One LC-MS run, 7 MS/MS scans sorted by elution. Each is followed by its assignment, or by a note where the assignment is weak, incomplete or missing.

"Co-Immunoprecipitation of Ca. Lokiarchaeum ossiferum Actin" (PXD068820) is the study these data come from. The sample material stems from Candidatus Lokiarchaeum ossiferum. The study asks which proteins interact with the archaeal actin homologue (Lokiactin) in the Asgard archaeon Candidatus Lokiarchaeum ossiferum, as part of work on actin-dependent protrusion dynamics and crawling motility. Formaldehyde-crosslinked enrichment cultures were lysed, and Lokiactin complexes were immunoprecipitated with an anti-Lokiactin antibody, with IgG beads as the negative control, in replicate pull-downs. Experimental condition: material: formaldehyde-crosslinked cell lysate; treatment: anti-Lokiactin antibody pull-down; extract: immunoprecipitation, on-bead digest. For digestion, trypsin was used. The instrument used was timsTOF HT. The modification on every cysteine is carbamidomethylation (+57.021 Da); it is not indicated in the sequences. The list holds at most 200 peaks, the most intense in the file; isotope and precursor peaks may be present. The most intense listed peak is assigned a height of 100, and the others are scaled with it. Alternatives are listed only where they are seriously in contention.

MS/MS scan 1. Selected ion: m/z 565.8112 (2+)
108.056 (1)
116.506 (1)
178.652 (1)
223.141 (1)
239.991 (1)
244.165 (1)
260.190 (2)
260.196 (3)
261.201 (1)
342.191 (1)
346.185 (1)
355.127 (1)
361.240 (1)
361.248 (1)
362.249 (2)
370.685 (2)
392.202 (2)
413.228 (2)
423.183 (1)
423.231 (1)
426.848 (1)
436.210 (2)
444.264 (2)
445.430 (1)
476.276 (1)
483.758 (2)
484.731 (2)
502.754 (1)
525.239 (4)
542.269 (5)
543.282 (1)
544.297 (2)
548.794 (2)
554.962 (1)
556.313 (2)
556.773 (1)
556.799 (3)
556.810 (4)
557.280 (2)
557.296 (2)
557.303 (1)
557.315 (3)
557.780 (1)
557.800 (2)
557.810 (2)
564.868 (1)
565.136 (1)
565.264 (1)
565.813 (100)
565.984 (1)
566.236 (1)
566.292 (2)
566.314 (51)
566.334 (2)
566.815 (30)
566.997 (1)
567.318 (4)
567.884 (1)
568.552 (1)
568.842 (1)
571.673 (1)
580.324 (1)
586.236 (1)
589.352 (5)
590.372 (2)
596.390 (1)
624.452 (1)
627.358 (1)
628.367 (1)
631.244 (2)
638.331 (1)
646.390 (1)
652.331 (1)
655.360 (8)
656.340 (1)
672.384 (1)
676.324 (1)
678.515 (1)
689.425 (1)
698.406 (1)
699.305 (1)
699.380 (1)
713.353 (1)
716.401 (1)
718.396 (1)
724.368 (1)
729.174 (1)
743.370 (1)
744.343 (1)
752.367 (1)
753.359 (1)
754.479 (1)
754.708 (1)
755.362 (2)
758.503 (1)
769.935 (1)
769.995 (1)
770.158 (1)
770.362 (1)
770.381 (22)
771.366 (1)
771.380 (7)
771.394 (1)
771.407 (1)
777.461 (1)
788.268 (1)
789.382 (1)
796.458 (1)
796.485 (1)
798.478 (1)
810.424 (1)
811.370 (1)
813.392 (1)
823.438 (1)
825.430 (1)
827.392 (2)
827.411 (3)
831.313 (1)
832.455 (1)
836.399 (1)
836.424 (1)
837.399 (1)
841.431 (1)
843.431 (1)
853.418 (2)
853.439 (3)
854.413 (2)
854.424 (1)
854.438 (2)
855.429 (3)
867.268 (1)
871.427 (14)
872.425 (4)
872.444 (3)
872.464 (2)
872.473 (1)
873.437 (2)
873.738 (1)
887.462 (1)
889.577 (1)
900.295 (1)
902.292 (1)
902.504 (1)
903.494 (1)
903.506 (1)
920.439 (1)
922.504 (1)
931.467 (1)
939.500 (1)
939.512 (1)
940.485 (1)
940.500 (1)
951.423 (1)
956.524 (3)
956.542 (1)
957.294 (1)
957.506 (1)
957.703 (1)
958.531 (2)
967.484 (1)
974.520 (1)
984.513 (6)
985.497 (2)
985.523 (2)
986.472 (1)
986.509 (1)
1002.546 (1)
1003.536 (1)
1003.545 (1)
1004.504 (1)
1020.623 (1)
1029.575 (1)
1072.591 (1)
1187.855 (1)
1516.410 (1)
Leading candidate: RANAELDTLK, 99%
Annotated peaks:
| m/z | ion |
|---|---|
| 260.196 | y_2 |
| 261.201 | y_2 13C |
| 342.191 | b_3 |
| 361.240 | y_3 |
| 413.228 | b_4 |
| 436.210 | b_8^2 |
| 476.276 | y_4 |
| 483.758 | b_9-18^2 |
| 525.239 | b_5-17 |
| 542.269 | b_5 |
| 556.810 | prec-18^2 |
| 565.813 | prec^2 |
| 589.352 | y_5 |
| 627.358 | a_6 |
| 638.331 | b_6-17 |
| 655.360 | b_6 |
| 718.396 | y_6 |
| 752.367 | b_7-18 |
| 753.359 | b_7-17 |
| 770.381 | b_7 |
| 771.380 | b_7 13C |
| 843.431 | a_8 |
| 853.418 | b_8-18 |
| 854.413 | b_8-17 |
| 854.424 | b_8-18 13C |
| 871.427 | b_8 |
| 872.425 | b_8 13C |
| 903.494 | y_8 |
| 956.524 | y_9-18 |
| 957.506 | y_9-17 |
| 967.484 | b_9-17 |
| 974.520 | y_9 |
| 984.513 | b_9 |
| 985.523 | b_9 13C |

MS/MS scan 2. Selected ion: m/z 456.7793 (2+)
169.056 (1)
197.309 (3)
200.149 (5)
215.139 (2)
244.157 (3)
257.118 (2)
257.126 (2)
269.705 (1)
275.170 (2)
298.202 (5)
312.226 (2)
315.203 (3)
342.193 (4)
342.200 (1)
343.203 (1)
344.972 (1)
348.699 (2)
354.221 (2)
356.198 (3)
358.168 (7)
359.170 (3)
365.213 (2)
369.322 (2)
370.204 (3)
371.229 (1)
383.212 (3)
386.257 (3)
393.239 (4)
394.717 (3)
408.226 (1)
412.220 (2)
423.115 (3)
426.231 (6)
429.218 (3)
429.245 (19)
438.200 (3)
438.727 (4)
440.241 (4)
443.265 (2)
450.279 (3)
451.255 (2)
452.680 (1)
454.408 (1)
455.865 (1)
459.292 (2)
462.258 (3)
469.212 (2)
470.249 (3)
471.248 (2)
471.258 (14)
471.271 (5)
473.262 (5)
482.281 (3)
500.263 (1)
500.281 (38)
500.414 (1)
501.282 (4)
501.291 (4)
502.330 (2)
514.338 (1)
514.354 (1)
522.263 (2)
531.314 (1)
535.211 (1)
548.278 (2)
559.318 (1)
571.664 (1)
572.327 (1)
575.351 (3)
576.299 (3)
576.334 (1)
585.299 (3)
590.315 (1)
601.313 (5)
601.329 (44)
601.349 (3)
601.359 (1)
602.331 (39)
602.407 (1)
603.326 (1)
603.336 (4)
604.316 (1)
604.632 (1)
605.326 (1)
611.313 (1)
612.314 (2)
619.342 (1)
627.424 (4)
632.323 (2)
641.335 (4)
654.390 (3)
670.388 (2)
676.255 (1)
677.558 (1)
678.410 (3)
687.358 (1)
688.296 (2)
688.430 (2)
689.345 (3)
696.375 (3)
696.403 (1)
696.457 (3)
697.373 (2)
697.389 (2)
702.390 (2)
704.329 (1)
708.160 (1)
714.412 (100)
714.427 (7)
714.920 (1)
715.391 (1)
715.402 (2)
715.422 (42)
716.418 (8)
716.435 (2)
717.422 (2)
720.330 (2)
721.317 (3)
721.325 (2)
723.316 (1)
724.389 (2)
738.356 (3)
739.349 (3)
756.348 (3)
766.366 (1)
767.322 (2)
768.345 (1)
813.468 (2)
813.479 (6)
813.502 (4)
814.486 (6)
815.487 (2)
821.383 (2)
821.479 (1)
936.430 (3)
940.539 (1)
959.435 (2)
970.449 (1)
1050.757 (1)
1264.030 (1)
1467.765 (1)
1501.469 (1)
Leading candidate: VVLSPELR, 65%
Annotated peaks:
| m/z | ion |
|---|---|
| 312.226 | b_3 |
| 348.699 | y_6-18^2 |
| 601.329 | y_5 |
| 696.403 | y_6-18 |
| 697.389 | y_6-17 |
| 714.412 | y_6 |
| 813.479 | y_7 |
| 814.486 | y_7 13C |
| 815.487 | y_7 13C2 |

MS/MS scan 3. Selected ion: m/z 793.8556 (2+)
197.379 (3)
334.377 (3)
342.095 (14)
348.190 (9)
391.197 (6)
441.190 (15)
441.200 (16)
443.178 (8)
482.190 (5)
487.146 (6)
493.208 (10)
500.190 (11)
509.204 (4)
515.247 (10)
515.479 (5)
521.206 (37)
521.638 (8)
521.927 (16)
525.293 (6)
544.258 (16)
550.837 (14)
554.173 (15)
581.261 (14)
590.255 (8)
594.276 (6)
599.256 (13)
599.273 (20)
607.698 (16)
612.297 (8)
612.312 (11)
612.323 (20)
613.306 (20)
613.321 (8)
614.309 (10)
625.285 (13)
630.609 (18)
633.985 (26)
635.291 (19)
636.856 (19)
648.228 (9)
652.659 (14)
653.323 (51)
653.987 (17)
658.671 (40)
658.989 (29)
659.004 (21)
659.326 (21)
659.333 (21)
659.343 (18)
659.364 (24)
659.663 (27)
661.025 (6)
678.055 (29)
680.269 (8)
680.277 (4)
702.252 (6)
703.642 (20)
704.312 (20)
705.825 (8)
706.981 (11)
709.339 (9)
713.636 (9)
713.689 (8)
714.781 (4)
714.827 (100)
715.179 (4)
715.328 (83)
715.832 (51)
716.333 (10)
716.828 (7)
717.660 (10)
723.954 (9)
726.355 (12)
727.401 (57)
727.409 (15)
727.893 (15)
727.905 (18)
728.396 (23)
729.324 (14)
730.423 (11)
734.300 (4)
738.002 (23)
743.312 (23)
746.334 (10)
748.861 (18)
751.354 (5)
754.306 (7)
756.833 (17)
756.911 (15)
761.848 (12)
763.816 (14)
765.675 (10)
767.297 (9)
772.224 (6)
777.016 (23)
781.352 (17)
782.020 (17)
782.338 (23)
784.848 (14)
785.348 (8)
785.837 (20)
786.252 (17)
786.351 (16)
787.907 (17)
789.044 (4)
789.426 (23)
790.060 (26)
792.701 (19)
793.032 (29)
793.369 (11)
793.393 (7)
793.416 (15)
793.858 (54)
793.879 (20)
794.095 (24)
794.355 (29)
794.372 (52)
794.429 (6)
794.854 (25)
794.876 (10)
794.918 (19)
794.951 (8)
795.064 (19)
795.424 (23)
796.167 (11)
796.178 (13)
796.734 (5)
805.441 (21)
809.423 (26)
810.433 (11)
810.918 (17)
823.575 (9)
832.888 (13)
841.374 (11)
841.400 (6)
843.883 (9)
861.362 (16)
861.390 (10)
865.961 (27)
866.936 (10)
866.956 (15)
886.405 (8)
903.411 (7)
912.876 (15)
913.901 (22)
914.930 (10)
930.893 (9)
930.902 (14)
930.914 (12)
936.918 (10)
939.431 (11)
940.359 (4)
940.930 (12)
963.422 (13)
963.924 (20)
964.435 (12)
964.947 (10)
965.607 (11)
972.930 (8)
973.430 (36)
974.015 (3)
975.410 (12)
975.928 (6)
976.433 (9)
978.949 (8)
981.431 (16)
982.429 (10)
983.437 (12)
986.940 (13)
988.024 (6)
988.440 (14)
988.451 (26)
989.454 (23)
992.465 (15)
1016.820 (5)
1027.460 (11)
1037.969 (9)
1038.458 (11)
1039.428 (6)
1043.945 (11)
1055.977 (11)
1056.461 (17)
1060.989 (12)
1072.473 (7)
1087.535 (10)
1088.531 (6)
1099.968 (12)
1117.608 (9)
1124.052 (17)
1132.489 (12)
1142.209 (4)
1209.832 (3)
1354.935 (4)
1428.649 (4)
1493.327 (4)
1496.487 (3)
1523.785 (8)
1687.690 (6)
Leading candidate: GTPDEVFDNPPNER, 99%
Annotated peaks:
| m/z | ion |
|---|---|
| 482.190 | b_5-18 |
| 500.190 | b_5 |
| 544.258 | y_9^2 |
| 581.261 | b_6-18 |
| 599.273 | b_6 |
| 612.312 | y_5 |
| 613.321 | y_5 13C |
| 705.825 | y_12-18^2 |
| 709.339 | y_6-17 |
| 714.827 | y_12^2 |
| 715.328 | y_12^2 13C |
| 715.832 | y_12^2 13C2 |
| 716.333 | y_12^2 13C3 |
| 726.355 | y_6 |
| 746.334 | b_7 |
| 756.833 | y_13-17^2 |
| 784.848 | prec-18^2 |
| 785.348 | prec-18^2 13C |
| 793.858 | prec^2 |
| 794.355 | prec^2 13C |
| 794.854 | prec^2 13C2 |
| 841.374 | y_7 |
| 861.362 | b_8 |
| 975.410 | b_9 |
| 988.451 | y_8 |
| 989.454 | y_8 13C |
| 1072.473 | b_10 |
| 1087.535 | y_9 |
| 1088.531 | y_9 13C |
| 1428.649 | y_12 |

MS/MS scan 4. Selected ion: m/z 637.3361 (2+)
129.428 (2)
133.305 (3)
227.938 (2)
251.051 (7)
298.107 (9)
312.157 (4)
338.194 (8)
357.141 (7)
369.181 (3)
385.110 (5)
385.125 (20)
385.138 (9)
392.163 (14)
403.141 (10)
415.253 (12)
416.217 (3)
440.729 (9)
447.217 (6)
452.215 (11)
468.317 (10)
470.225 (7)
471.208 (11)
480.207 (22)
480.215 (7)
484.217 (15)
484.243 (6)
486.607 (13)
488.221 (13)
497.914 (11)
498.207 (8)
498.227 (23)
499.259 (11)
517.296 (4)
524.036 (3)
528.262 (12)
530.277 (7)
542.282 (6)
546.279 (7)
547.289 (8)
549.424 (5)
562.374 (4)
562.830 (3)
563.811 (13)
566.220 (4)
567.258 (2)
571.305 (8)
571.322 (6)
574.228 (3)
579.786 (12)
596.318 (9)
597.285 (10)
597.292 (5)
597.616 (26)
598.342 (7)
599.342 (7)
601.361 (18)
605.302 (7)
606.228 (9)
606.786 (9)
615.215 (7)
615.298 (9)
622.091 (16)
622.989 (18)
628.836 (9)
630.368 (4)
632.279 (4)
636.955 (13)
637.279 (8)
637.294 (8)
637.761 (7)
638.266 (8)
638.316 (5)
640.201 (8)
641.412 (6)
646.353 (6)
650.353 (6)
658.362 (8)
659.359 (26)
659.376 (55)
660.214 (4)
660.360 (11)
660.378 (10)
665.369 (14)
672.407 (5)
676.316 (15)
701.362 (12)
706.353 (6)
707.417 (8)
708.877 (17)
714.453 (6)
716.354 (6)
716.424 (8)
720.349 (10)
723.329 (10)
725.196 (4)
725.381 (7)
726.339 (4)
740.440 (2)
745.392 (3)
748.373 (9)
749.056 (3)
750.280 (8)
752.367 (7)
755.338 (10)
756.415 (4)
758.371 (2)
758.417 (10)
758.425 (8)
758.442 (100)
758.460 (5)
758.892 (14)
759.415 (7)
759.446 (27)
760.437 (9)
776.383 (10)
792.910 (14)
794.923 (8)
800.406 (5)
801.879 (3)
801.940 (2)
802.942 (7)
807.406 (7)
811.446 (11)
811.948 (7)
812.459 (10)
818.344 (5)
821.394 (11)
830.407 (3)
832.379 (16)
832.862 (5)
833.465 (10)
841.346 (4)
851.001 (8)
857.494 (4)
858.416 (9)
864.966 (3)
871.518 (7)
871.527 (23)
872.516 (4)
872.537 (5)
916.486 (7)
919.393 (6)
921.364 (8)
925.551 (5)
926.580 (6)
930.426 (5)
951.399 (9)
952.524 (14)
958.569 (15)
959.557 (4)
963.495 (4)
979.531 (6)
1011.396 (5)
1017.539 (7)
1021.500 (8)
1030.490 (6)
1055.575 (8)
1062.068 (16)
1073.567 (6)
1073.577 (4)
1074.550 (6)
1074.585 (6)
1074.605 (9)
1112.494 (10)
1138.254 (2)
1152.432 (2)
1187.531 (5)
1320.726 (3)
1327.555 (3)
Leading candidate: EADSIVIEEIR, 99%
Annotated peaks:
| m/z | ion |
|---|---|
| 298.107 | b_3-18 |
| 385.138 | b_4-18 |
| 403.141 | b_4 |
| 498.227 | b_5-18 |
| 546.279 | y_4 |
| 563.811 | y_10-18^2 |
| 597.285 | b_6-18 |
| 615.298 | b_6 |
| 659.376 | y_5 |
| 660.378 | y_5 13C |
| 740.440 | y_6-18 |
| 758.442 | y_6 |
| 871.527 | y_7 |
| 872.537 | y_7 13C |
| 958.569 | y_8 |
| 1055.575 | y_9-18 |
| 1073.577 | y_9 |

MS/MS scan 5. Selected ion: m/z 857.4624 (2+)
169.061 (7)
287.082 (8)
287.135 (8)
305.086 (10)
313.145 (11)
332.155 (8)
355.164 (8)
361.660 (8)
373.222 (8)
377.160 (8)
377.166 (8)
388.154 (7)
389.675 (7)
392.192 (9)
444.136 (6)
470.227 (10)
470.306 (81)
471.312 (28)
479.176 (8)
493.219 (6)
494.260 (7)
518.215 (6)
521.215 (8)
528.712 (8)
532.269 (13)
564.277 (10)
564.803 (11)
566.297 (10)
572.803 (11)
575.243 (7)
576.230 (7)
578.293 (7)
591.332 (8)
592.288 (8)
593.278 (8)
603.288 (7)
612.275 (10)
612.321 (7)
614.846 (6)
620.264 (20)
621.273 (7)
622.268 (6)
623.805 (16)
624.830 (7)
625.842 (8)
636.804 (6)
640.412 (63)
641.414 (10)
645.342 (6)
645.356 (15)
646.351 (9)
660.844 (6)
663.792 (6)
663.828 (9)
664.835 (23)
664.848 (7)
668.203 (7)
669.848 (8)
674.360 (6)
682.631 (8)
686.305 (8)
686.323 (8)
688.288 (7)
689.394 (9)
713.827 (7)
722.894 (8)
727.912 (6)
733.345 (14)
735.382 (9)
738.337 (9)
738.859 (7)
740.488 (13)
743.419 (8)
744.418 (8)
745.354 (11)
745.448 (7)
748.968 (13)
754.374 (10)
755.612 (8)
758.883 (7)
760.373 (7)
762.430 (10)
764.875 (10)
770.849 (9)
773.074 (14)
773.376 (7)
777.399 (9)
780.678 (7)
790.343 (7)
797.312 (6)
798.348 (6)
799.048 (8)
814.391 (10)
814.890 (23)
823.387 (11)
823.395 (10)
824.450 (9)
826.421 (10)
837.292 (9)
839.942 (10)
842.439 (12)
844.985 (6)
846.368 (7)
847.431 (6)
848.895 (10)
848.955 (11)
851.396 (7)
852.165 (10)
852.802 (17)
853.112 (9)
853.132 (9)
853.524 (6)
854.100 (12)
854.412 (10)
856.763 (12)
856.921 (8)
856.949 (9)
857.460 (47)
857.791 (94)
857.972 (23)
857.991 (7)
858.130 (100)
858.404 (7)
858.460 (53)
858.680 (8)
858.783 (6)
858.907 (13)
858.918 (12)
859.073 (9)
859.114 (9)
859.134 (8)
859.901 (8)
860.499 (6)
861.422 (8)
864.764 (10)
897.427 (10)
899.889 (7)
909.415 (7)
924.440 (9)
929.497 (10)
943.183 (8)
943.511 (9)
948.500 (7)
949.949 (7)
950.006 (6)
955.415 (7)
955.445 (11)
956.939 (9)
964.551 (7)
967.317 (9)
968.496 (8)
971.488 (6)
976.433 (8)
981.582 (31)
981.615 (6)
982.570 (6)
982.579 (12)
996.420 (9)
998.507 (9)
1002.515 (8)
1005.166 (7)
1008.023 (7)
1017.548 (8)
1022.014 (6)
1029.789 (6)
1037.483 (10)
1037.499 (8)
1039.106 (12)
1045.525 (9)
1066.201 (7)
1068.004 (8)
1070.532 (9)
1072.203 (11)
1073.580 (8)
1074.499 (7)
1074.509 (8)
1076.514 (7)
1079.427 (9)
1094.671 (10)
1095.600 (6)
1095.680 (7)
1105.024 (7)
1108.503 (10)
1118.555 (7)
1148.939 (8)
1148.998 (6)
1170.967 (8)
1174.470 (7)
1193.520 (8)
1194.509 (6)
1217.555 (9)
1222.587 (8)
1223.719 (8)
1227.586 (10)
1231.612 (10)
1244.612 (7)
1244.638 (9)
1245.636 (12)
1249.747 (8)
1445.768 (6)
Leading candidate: TEM[Oxidation]LEIQNVAVPVVR, 90%
Annotated peaks:
| m/z | ion |
|---|---|
| 470.306 | y_4 |
| 471.312 | y_4 13C |
| 620.264 | b_5 |
| 621.273 | b_5 13C |
| 640.412 | y_6 |
| 641.414 | y_6 13C |
| 733.345 | b_6 |
| 848.955 | prec-17^2 |
| 853.524 | y_8 |
| 857.460 | prec^2 |
| 964.551 | y_9-17 |
| 981.582 | y_9 |
| 982.579 | y_9 13C |
| 1074.509 | b_9 |
| 1094.671 | y_10 |
| 1095.680 | y_10 13C |
| 1223.719 | y_11 |
| 1227.586 | b_11-17 |
| 1244.638 | b_11 |
| 1245.636 | b_11 13C |

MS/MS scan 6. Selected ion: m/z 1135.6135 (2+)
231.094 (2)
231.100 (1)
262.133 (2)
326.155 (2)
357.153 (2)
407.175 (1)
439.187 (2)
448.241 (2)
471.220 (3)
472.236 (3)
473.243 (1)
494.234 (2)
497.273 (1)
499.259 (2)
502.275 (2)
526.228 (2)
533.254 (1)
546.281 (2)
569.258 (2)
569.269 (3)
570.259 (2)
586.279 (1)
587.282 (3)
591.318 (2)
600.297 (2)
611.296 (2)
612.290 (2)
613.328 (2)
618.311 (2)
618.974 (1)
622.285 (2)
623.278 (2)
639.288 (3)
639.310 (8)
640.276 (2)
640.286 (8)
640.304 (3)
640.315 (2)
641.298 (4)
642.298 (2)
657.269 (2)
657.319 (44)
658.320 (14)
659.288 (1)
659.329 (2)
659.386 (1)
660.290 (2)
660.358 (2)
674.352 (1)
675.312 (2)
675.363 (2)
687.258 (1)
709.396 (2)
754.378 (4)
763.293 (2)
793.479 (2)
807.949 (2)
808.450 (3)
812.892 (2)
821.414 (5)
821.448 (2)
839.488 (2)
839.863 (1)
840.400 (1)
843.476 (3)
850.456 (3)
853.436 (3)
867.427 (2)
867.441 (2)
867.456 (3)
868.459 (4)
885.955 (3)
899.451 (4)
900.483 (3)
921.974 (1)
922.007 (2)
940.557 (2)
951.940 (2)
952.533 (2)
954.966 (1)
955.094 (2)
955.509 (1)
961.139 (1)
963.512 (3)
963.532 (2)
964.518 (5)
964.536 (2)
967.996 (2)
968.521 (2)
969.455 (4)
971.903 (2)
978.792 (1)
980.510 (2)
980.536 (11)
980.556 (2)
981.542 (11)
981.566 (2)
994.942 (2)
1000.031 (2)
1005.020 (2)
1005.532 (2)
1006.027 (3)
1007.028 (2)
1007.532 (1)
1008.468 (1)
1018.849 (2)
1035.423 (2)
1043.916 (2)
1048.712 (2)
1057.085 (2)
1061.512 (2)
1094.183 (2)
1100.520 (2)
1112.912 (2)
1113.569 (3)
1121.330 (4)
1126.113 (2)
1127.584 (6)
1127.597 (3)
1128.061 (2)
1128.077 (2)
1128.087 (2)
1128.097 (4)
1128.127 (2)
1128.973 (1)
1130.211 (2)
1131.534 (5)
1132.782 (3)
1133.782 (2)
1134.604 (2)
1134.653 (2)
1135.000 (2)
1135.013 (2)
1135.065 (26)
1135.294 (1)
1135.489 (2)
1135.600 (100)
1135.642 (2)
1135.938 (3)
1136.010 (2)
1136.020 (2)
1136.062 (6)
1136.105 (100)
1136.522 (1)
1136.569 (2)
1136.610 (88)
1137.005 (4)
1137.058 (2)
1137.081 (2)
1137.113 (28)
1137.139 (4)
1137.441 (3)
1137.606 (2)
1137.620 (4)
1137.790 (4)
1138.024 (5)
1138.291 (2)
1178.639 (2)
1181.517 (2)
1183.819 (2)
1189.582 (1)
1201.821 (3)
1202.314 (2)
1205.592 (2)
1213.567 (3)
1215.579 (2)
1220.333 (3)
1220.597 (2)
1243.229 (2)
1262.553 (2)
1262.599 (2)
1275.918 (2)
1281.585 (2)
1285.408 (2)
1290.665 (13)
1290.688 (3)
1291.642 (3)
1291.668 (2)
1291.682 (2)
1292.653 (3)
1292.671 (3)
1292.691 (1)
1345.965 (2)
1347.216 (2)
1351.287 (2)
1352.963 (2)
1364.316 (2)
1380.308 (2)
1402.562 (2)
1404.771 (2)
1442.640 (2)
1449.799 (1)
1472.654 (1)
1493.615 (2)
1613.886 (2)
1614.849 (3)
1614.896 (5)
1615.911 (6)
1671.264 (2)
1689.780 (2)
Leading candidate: GTIAENAPIIPTSAIFQANVDK, 90%
Annotated peaks:
| m/z | ion |
|---|---|
| 472.236 | b_5 |
| 473.243 | b_5 13C |
| 569.258 | b_6-17 |
| 586.279 | b_6 |
| 639.310 | b_7-18 |
| 640.286 | b_7-17 |
| 657.319 | b_7 |
| 658.320 | b_7 13C |
| 659.329 | b_7 13C2 |
| 754.378 | b_8 |
| 821.414 | y_7 |
| 867.456 | b_9 |
| 955.509 | y_18-18^2 |
| 963.512 | b_10-17 |
| 980.536 | b_10 |
| 981.542 | b_10 13C |
| 1000.031 | y_19^2 |
| 1135.600 | prec^2 |
| 1178.639 | b_12 |
| 1290.665 | y_12 |
| 1291.668 | y_12 13C |
| 1449.799 | b_15 |
| 1613.886 | y_15 |

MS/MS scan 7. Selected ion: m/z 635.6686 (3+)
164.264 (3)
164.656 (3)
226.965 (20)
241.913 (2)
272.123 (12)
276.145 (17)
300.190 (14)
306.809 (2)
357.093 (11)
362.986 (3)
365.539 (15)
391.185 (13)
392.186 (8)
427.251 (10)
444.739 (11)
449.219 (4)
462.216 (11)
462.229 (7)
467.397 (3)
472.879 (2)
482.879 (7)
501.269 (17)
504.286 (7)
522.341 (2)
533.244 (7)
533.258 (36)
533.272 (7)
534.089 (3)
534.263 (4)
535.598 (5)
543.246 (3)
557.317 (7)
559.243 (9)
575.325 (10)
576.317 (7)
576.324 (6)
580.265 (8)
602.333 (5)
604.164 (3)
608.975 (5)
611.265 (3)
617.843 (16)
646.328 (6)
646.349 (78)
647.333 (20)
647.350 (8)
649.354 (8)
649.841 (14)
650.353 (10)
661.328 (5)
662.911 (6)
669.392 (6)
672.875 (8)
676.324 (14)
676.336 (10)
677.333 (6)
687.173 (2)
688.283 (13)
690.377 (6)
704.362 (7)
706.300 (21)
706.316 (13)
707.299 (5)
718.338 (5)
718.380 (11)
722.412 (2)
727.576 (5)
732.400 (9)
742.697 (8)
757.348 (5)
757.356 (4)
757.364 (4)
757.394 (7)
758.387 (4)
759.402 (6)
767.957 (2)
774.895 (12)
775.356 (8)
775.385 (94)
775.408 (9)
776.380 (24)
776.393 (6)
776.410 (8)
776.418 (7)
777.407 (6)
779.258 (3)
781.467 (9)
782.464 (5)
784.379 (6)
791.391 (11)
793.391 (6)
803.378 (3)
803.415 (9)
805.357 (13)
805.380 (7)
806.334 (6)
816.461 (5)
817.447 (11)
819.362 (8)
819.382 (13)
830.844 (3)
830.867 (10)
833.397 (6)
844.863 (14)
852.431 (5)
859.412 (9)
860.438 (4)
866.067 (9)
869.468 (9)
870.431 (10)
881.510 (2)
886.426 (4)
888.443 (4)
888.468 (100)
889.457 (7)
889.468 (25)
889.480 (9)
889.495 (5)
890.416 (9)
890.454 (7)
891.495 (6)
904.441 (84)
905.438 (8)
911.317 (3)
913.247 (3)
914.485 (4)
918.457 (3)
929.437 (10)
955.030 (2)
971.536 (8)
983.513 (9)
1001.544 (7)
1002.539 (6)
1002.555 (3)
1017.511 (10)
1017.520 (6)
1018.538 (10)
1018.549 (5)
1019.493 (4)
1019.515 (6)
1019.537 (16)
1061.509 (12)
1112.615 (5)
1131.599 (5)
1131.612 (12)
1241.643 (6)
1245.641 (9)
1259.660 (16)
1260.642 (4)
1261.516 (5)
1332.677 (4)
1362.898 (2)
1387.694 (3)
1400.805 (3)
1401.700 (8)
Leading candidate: FKEIGNAKIEAEASIER, 90%
Annotated peaks:
| m/z | ion |
|---|---|
| 501.269 | b_4-17 |
| 504.286 | y_4 |
| 557.317 | b_5-18 |
| 575.325 | b_5 |
| 576.324 | b_5 13C |
| 704.362 | y_6 |
| 757.394 | y_7-18 |
| 758.387 | y_7-17 |
| 775.385 | y_7 |
| 776.393 | y_7 13C |
| 886.426 | y_8-18 |
| 904.441 | y_8 |
| 905.438 | y_8 13C |
| 1017.520 | y_9 |
| 1112.615 | b_10-18 |